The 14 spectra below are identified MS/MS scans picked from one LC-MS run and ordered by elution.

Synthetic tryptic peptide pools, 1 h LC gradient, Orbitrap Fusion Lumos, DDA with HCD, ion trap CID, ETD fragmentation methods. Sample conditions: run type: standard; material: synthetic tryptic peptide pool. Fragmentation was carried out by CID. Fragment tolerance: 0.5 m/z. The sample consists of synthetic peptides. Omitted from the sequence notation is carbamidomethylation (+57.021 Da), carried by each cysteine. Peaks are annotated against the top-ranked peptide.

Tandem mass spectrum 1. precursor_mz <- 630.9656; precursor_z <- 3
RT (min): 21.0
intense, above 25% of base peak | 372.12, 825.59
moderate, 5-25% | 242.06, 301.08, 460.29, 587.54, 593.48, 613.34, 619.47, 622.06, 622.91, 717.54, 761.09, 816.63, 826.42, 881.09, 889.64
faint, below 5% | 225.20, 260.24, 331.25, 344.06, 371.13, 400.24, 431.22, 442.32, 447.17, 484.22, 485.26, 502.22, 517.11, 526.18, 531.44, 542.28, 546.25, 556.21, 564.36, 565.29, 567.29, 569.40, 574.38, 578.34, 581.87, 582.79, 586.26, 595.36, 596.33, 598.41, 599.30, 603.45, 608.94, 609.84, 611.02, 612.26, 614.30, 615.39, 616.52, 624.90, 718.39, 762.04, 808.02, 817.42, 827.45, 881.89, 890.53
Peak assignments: y3+ = 400.24 | y12++ = 717.54 | y13++ = 761.09 | y14++ = 825.59 | y15++ = 889.64 | y15+++ = 593.48 | b2+ = 242.06 | b3+ = 371.13 | y14-H2O++ = 816.63 | b2-NH3+ = 225.20
Likeliest peptide: IQESGEEQEFAQDPRK (high, 90%)

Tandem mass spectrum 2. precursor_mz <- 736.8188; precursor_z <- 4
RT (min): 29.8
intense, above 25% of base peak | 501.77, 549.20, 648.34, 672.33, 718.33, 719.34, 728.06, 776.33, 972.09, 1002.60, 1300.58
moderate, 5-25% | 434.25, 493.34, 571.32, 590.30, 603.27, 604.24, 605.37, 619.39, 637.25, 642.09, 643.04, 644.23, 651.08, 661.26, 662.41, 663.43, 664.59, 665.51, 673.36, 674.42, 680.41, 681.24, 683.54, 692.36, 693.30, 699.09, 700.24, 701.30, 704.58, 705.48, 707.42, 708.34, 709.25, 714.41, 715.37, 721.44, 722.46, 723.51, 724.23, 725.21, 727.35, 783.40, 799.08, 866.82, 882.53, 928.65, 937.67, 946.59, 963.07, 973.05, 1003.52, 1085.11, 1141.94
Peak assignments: y4+ = 434.25 | y5+ = 549.20 | y6+ = 662.41 | y7+ = 776.33 | y9+ = 1002.60 | y9++ = 501.77 | y15++ = 882.53 | y16++ = 946.59 | y18+++ = 718.33 | b6+ = 692.36 | b13++ = 783.40 | b16++ = 972.09 | b18++ = 1085.11 | b19++ = 1141.94 | y6+ 13C = 663.43 | b6+ 13C = 693.30 | y9+ 13C = 1003.52
Likeliest peptide: CGECGKTFIQCSHFTEPENIDTGEK (very high, 99%)

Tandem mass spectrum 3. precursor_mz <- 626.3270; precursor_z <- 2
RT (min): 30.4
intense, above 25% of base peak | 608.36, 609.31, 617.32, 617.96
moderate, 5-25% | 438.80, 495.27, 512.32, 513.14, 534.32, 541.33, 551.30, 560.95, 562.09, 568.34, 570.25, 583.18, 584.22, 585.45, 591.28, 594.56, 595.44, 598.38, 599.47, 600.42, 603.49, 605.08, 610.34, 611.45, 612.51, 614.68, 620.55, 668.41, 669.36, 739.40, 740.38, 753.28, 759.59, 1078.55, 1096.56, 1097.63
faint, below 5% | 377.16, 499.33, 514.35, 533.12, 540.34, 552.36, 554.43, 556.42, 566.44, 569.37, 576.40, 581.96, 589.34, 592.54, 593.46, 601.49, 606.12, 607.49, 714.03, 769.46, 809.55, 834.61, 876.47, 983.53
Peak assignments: y5+ = 611.45 | y6+ = 668.41 | y7+ = 739.40 | y8+ = 876.47 | y8++ = 438.80 | y9++ = 512.32 | b4+ = 513.14 | b5+ = 584.22 | b9+ = 983.53 | b10+ = 1096.56 | b4-H2O+ = 495.27 | b10-H2O+ = 1078.55 | prec-H2O++ = 617.32 | y6+ 13C = 669.36 | y7+ 13C = 740.38
Likeliest peptide: EVFHAGTLQIH (very high, 99%)

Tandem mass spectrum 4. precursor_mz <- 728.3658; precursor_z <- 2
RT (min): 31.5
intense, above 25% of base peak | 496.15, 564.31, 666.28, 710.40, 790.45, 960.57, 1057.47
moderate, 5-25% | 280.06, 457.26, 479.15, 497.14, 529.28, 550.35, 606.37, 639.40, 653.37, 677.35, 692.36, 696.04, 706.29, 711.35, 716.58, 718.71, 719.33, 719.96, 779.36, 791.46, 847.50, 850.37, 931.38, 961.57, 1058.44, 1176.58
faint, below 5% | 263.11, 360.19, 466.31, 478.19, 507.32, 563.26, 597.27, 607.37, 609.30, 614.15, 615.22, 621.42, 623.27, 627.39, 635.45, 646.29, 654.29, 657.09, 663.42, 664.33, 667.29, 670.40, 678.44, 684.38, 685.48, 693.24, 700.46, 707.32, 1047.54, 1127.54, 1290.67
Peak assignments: y2+ = 280.06 | y4+ = 496.15 | y5+ = 609.30 | y6+ = 666.28 | y7+ = 779.36 | y8+ = 850.37 | b4+ = 507.32 | b5+ = 606.37 | b6+ = 677.35 | b7+ = 790.45 | b8+ = 847.50 | b9+ = 960.57 | b10+ = 1047.54 | b11+ = 1176.58 | b12+ = 1290.67 | y2-NH3+ = 263.11 | y4-H2O+ = 478.19 | y9-H2O+ = 931.38 | prec-H2O++ = 719.33 | y4+ 13C = 497.14 | b5+ 13C = 607.37 | y6+ 13C = 667.29 | b6+ 13C = 678.44 | b7+ 13C = 791.46 | b9+ 13C = 961.57
Likeliest peptide: HIQQVALGISENM(ox) (very high, 99%)

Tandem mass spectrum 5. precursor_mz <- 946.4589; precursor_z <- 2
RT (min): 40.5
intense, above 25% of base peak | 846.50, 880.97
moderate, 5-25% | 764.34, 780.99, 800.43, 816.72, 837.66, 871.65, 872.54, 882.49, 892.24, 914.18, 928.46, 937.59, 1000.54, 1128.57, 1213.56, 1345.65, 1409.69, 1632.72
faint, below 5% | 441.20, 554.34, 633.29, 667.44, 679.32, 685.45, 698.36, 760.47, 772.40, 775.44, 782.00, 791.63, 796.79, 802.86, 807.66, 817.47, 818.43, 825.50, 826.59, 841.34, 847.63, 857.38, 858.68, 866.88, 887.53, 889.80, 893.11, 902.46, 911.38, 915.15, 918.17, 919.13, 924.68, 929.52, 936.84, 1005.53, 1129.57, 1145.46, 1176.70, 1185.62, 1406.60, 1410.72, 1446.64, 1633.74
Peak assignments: y6+ = 764.34 | y7+ = 892.24 | y8+ = 1005.53 | y10+ = 1213.56 | y12+ = 1409.69 | y15++ = 846.50 | b7+ = 679.32 | b9+ = 887.53 | b10+ = 1000.54 | b11+ = 1128.57 | b12+ = 1185.62 | b13+ = 1345.65 | b14+ = 1446.64 | b15+ = 1632.72 | b15++ = 816.72 | b16++ = 880.97 | y15-H2O++ = 837.66 | prec-H2O++ = 937.59 | y7+ 13C = 893.11 | b11+ 13C = 1129.57 | y12+ 13C = 1410.72 | b15+ 13C = 1633.74
Likeliest peptide: AEPGQPVHALQGCTWQL (very high, 99%)

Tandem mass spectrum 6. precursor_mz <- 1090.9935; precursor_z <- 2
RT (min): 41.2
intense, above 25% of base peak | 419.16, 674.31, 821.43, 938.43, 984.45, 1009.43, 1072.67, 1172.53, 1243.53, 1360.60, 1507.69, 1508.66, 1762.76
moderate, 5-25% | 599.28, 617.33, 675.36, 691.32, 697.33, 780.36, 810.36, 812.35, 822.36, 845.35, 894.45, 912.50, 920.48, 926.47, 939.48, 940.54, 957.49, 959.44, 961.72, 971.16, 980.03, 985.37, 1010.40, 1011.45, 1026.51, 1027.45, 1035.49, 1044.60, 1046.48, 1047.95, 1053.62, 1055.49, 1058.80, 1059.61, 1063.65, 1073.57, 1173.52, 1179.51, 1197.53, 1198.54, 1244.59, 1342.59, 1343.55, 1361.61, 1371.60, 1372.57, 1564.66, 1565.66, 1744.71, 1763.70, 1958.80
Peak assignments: y4+ = 419.16 | y6+ = 617.33 | y7+ = 674.31 | y8+ = 821.43 | y9+ = 984.45 | y11+ = 1172.53 | y12+ = 1243.53 | y13+ = 1371.60 | b6+ = 697.33 | b7+ = 810.36 | b8+ = 938.43 | b9+ = 1009.43 | b11+ = 1197.53 | b12+ = 1360.60 | b13+ = 1507.69 | b14+ = 1564.66 | b16+ = 1762.76 | b18+ = 1958.80 | b18++ = 980.03 | b19++ = 1053.62 | b8-H2O+ = 920.48 | b11-H2O+ = 1179.51 | b12-H2O+ = 1342.59 | b16-H2O+ = 1744.71 | b19-H2O++ = 1044.60 | y7+ 13C = 675.36 | y8+ 13C = 822.36 | b8+ 13C = 939.48 | y9+ 13C = 985.37 | b9+ 13C = 1010.40 | y11+ 13C = 1173.52 | b11+ 13C = 1198.54 | y12+ 13C = 1244.59 | b12+ 13C = 1361.61 | y13+ 13C = 1372.57 | b13+ 13C = 1508.66 | b14+ 13C = 1565.66 | b16+ 13C = 1763.70
Likeliest peptide: HESLDDLQASTYFGPTPVM(ox)G (very high, 99%)

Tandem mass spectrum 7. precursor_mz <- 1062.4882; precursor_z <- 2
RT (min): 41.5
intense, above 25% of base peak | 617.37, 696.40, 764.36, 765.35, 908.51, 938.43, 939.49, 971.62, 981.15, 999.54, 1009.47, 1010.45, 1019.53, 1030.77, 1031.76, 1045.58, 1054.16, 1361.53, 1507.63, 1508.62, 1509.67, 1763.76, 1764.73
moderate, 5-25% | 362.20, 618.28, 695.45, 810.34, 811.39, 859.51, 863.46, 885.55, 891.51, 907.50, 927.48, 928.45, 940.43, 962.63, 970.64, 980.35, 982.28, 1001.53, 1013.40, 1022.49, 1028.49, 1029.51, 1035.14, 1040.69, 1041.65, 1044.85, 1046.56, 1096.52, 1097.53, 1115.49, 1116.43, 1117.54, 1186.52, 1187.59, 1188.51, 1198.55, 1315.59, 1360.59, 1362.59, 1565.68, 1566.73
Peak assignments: y3+ = 362.20 | y6+ = 617.37 | y7+ = 764.36 | y8+ = 927.48 | y9+ = 1028.49 | y10+ = 1115.49 | y11+ = 1186.52 | b7+ = 810.34 | b8+ = 938.43 | b9+ = 1009.47 | b10+ = 1096.52 | b12+ = 1360.59 | b13+ = 1507.63 | y10-H2O+ = 1097.53 | y6+ 13C = 618.28
Likeliest peptide: HESLDDLQASTYFGPTPVM(ox) (very high, 99%)

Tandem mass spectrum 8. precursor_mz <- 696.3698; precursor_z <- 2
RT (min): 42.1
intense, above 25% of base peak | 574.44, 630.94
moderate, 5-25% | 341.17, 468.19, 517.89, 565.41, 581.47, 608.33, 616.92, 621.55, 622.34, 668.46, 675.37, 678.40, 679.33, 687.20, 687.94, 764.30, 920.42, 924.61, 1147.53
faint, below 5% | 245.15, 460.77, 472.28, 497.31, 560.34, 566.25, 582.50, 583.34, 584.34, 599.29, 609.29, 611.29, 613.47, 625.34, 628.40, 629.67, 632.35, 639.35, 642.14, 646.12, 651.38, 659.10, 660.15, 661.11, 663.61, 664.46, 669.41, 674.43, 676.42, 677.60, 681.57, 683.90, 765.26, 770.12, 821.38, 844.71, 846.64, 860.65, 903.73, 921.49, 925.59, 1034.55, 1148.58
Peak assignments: y2+ = 245.15 | y4+ = 472.28 | y6+ = 628.40 | y9+ = 924.61 | y12++ = 639.35 | b4+ = 468.19 | b7+ = 764.30 | b8+ = 821.38 | b9+ = 920.42 | b10+ = 1034.55 | b11+ = 1147.53 | b11++ = 574.44 | b12++ = 630.94 | b6-H2O+ = 675.37 | prec-H2O++ = 687.20 | b7+ 13C = 765.26 | b9+ 13C = 921.49 | y9+ 13C = 925.59 | b11+ 13C = 1148.58
Likeliest peptide: NHSEPQAGVNLLL (very high, 99%)

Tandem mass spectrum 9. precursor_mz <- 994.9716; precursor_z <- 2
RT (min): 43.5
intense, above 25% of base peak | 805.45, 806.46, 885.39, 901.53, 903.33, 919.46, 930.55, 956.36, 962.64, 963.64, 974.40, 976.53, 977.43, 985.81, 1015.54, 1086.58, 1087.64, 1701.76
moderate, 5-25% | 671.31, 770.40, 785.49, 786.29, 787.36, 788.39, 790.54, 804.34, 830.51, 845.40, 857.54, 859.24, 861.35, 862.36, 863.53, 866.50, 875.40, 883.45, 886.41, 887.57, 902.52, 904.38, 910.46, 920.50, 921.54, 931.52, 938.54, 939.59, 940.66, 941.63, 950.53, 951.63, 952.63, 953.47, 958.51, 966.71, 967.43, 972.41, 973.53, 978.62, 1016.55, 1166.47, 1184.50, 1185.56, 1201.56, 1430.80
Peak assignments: y8+ = 805.45 | y10+ = 1015.54 | y11+ = 1086.58 | y16++ = 830.51 | b7+ = 804.34 | b8+ = 903.33 | b9+ = 974.40 | b11+ = 1184.50 | b16+ = 1701.76 | b7-H2O+ = 786.29 | b8-H2O+ = 885.39 | b9-H2O+ = 956.36 | b11-H2O+ = 1166.47 | a8+ = 875.40 | prec-H2O++ = 985.81 | y8+ 13C = 806.46 | b8-H2O+ 13C = 886.41 | b8+ 13C = 904.38 | y10+ 13C = 1016.55 | y11+ 13C = 1087.64
Likeliest peptide: VDDEEDTVAPLPGHLLGPD (high, 90%)

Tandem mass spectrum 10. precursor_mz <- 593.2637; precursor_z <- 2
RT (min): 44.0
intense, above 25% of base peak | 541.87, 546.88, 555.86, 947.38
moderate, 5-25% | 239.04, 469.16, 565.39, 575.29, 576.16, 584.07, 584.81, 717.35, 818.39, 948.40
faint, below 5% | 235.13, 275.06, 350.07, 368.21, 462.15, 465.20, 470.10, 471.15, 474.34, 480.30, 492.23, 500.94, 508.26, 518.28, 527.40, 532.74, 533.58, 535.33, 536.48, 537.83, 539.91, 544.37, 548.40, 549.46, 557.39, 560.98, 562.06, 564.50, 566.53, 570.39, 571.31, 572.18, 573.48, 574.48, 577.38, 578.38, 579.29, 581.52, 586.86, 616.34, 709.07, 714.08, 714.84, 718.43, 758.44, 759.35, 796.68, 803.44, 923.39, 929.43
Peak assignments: y2+ = 239.04 | y3+ = 368.21 | y4+ = 469.16 | y8+ = 923.39 | b5+ = 570.39 | b6+ = 717.35 | b7+ = 818.39 | b8+ = 947.38 | b9++ = 555.86 | b8-H2O+ = 929.43 | b9-H2O++ = 546.88 | prec-H2O++ = 584.07 | y4+ 13C = 470.10 | b6+ 13C = 718.43 | b8+ 13C = 948.40
Likeliest peptide: DFAHVFTEYG (very high, 99%)

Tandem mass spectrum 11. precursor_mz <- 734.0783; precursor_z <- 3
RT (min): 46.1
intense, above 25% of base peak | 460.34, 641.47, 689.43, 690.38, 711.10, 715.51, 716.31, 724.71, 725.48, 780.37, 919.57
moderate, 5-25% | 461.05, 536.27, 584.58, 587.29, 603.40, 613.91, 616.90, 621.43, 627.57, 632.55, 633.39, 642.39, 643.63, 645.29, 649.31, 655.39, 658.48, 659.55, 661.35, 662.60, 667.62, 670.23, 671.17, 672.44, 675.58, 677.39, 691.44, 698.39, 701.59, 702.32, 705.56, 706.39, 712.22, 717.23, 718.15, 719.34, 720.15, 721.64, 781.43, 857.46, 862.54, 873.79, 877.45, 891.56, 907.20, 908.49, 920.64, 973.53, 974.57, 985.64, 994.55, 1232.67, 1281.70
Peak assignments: y9+ = 919.57 | y9++ = 460.34 | y12++ = 613.91 | y13++ = 662.60 | y14++ = 711.10 | b8+ = 780.37 | b9+ = 877.45 | b13+ = 1281.70 | b13++ = 641.47 | b19++ = 908.49 | b11++ or a6+ = 536.27 | b8+ 13C = 781.43 | y9+ 13C = 920.64
Likeliest peptide: HGLQGASEPPPPLPPLAGVLPR (high, 90%)

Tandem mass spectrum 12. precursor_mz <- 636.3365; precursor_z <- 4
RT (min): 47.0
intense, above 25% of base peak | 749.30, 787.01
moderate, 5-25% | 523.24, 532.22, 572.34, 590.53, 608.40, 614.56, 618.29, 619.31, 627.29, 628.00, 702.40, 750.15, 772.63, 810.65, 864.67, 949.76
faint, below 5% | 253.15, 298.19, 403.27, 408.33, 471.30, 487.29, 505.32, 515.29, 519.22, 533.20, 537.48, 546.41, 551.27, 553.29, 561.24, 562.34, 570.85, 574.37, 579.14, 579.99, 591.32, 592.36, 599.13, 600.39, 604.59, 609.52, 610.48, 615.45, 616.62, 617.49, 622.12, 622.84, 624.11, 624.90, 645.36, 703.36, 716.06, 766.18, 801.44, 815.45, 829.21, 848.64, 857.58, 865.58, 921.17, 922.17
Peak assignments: y3+ = 403.27 | y4+ = 532.22 | y5+ = 645.36 | y6+ = 702.40 | y7+ = 815.45 | y22+++ = 787.01 | b12++ = 618.29 | b15++ = 772.63 | b17++ = 864.67 | b18+++ = 614.56 | y5-H2O+ = 627.29 | y4+ 13C = 533.20 | y6+ 13C = 703.36
Likeliest peptide: ALPGAGIPFWSHHGDAILGLEEVR (high, 90%)

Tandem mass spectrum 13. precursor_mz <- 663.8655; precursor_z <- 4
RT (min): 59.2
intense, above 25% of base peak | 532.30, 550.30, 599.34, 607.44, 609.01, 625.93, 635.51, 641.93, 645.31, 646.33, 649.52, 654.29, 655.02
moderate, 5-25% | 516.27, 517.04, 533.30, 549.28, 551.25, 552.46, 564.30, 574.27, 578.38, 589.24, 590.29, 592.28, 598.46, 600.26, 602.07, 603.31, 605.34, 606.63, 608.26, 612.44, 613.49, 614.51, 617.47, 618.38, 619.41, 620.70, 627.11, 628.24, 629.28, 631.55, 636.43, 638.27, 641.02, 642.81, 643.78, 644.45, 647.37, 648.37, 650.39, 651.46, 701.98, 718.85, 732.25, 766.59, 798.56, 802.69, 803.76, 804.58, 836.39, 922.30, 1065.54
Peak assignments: y6+ = 732.25 | y11++ = 625.93 | y13++ = 718.85 | b7+ = 798.56 | b9++ = 517.04 | b11++ = 609.01 | b13++ = 701.98 | b12-H2O++ = 649.52 | b10++ or y10++ = 552.46
Likeliest peptide: LHHLALIYAALVSFGLNSEELDVK (very high, 99%)

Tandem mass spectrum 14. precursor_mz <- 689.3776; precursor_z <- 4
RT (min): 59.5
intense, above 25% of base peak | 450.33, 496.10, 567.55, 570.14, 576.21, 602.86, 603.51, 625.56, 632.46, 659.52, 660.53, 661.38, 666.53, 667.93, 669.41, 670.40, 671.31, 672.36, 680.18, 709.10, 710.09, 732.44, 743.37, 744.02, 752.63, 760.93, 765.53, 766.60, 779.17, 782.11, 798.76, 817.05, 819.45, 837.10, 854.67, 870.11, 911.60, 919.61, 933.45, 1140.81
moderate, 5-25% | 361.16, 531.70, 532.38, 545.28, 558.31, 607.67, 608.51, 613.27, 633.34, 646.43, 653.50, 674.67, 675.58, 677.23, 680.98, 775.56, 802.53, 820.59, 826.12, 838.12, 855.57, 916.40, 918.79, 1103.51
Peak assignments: y3+ = 361.16 | y5+ = 603.51 | y6+ = 732.44 | y7+ = 819.45 | y8+ = 933.45 | y10+ = 1103.51 | y12++ = 669.41 | y14++ = 775.56 | b8++ = 450.33 | b10++ = 567.55 | b11++ = 602.86 | b12++ = 659.52 | b13++ = 709.10 | b14++ = 752.63 | b15++ = 826.12 | b16++ = 854.67 | b16+++ = 570.14 | b21++ = 1140.81 | b21+++ = 760.93 | b22+++ = 798.76 | b23+++ = 837.10 | b24+++ = 870.11 | y8-NH3+ = 916.40 | y14-H2O++ = 766.60 | y7+ 13C = 820.59
Likeliest peptide: TLHHLALIYAALVSFGLNSEELDVK as its M+1 isotope (very high, 99%)